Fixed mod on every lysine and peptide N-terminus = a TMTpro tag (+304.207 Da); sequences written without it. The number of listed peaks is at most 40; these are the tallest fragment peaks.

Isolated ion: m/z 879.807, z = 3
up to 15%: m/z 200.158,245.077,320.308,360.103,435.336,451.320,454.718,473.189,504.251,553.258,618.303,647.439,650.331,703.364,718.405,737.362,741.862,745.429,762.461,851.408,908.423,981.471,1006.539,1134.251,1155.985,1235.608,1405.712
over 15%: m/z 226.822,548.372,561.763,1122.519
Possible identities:
* SEESNGVDLLGIIDEDVPK: almost certain
Matched intensity: 51%
Backbone bonds with an ion: 12 of 18
Order not shown by the fragments: S1-E3, V7-D8, L10-G11, D14-E15
Fragment annotation:
451.320 y1
548.372 y2
647.439 y3
762.461 y4
1006.539 y6
650.331 b3
737.362 b4
851.408 b5
908.423 b6
1122.519 b8
1235.608 b9
1405.712 b11
245.077 int. DE
360.103 int. DED
473.189 int. IDED

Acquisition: Peptides were produced with trypsin as the protease. Recorded on Orbitrap Fusion Lumos.